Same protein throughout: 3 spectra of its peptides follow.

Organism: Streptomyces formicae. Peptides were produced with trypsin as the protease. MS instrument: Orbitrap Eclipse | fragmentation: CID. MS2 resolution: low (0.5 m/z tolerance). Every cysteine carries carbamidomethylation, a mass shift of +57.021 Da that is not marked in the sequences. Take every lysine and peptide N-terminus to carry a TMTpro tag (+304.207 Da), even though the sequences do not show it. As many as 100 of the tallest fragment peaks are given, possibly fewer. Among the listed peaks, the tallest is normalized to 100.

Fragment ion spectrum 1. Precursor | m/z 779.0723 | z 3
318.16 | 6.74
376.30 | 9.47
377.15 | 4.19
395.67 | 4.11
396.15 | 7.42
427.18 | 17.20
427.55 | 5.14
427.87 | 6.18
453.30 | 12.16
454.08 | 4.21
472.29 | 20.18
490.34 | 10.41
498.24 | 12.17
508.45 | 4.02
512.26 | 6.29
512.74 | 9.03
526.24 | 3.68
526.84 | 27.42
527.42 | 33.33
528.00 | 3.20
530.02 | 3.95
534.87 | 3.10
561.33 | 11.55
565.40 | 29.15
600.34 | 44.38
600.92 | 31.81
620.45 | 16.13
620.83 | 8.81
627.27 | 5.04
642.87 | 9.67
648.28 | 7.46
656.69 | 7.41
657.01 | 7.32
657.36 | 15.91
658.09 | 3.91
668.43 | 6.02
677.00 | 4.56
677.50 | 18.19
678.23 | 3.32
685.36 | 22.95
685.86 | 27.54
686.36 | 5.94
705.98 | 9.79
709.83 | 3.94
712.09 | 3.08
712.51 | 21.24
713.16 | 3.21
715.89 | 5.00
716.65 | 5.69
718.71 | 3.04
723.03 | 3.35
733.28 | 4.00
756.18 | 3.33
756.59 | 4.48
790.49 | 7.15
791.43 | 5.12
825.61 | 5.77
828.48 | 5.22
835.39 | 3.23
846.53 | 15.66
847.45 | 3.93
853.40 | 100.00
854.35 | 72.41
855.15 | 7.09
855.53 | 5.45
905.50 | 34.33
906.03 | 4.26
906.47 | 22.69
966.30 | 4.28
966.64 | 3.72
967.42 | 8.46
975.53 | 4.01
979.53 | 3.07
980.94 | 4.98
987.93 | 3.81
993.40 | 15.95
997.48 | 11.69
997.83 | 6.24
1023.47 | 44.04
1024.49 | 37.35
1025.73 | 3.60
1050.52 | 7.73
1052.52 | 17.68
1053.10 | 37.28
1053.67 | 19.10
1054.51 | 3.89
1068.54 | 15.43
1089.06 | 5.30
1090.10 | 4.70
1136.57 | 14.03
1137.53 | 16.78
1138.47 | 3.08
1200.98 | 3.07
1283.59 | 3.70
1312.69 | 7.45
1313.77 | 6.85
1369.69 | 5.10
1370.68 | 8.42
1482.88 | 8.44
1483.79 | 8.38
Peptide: APFGLDFFLGLPEEHEGR
Match probability: 99%
Peak labels: b1 at 376.30, y7++ at 427.18, b6++ at 453.30, y4 at 498.24, y9++ at 512.74, b7++ at 526.84, b8++ at 600.34, b3 at 620.45, y5 at 627.27, b9++ at 657.36, b4 at 677.50, b10++ at 685.86, y12++ at 715.89, b5 at 790.49, y7-H2O at 835.39, y7 at 853.40, b6 at 905.50, y9 at 1023.47, b7 or b16++ at 1052.52, y10 at 1136.57, y11 at 1283.59, b9 at 1312.69, b9 isotope at 1313.77, b10 at 1369.69, b11 at 1482.88, b11 isotope at 1483.79

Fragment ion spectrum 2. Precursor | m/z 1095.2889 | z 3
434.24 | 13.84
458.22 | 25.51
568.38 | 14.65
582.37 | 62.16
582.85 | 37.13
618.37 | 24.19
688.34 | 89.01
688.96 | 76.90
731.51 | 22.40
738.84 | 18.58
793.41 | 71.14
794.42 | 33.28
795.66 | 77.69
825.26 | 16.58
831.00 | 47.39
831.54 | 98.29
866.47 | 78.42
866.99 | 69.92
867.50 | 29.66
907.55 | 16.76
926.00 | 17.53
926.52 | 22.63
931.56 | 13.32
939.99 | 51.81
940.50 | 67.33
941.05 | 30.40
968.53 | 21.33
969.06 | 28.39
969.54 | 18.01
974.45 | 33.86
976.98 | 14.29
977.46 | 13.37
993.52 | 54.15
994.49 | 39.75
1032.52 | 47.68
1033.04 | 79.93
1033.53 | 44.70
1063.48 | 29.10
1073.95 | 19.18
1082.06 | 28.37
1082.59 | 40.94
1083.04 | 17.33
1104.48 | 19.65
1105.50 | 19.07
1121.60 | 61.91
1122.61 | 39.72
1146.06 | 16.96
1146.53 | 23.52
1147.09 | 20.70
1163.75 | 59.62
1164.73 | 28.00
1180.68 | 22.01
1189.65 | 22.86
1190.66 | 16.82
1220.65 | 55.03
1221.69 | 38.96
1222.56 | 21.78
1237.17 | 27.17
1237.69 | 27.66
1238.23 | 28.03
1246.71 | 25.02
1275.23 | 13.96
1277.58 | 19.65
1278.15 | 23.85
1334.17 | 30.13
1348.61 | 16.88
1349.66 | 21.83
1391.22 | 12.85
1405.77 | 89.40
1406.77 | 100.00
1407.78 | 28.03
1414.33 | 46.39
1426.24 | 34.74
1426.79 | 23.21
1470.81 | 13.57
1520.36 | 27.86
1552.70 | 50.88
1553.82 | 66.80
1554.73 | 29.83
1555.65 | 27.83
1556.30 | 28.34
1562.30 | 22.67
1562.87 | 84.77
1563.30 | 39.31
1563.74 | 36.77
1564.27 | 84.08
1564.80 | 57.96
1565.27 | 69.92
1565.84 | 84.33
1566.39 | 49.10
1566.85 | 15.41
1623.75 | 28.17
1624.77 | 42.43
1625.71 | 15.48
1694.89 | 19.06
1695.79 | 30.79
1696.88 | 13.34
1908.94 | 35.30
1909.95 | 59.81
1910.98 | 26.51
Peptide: EALLKPDTLAAFGQVQSIGYDLVAR
Match probability: 99%
Peak labels: b1 at 434.24, y4 at 458.22, b5++ at 582.37, b3 at 618.37, b7++ at 688.34, b4 at 731.51, y7 at 793.41, y7 isotope at 794.42, b9++ at 795.66, b10++ at 831.00, b11++ at 866.47, b12++ at 940.50, b13++ at 969.06, y9 at 993.52, y9 isotope at 994.49, b14++ at 1033.04, b15++ at 1082.59, y10 at 1121.60, y10 isotope at 1122.61, b16++ at 1146.06, b5 at 1163.75, b5 isotope at 1164.73, b17-H2O++ at 1180.68, b17++ at 1189.65, y11 at 1220.65, y11 isotope at 1221.69, b18-H2O++ at 1237.17, b18++ at 1246.71, b19++ at 1275.23, y21++ at 1277.58, y22++ at 1334.17, y12 at 1348.61, y13 at 1405.77, y24++ at 1426.24, b22++ at 1470.81, y14 at 1552.70, y15 at 1623.75, y16 at 1694.89, y18 at 1908.94

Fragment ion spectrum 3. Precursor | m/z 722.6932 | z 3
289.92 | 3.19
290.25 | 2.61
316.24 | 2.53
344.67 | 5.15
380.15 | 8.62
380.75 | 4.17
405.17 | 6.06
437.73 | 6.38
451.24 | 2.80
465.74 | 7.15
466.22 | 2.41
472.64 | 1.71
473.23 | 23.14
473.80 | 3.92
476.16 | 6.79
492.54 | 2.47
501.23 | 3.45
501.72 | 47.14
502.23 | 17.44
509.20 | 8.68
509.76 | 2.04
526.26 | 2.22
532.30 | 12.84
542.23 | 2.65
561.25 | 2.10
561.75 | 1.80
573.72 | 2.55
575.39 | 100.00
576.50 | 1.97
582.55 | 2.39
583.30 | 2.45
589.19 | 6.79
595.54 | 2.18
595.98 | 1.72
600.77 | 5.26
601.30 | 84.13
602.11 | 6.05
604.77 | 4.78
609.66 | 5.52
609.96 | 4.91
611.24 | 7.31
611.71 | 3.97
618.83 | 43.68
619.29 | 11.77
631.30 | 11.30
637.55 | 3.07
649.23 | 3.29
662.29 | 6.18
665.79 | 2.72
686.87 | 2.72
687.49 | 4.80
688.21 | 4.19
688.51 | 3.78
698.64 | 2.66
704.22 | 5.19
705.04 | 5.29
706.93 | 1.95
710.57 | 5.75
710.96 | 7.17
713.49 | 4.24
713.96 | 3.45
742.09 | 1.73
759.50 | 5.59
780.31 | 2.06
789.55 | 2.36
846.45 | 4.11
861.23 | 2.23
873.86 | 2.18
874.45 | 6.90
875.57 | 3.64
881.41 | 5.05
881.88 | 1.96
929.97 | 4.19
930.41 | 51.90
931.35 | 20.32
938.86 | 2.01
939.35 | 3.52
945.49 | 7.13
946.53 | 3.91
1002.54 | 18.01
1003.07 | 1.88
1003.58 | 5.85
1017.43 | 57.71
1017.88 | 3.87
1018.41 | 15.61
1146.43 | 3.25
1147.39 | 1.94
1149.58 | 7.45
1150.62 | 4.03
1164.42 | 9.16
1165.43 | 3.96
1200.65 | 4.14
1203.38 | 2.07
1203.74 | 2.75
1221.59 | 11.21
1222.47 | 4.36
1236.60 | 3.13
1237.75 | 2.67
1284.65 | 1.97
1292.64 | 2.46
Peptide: AGVVGADAGFSPDELADDR
Match probability: 99%
Peak labels: b6++ at 380.15, y3 at 405.17, b8++ at 473.23, y4 at 476.16, b9++ at 501.72, y9++ at 509.20, b3 at 532.30, b10++ at 575.39, y5 at 589.19, y11++ at 611.24, b11++ at 618.83, b4 at 631.30, y13++ at 704.22, b6 at 759.50, b7 at 874.45, b7 isotope at 875.57, y8 at 930.41, y8 isotope at 931.35, b8 at 945.49, b8 isotope at 946.53, b9 at 1002.54, y9 at 1017.43, b10 at 1149.58, b10 isotope at 1150.62, y10 at 1164.42, y10 isotope at 1165.43, y11 at 1221.59, y11 isotope at 1222.47, b11 at 1236.60, b11 isotope at 1237.75

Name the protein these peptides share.
Putative esterase (KY5_2483, A0A291Q6Z8).

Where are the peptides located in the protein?
AGVVGADAGFSPDELADDR (115-133), APFGLDFFLGLPEEHEGR (185-202), EALLKPDTLAAFGQVQSIGYDLVAR (285-309).

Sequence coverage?
16%, that is 62 of 386 residues.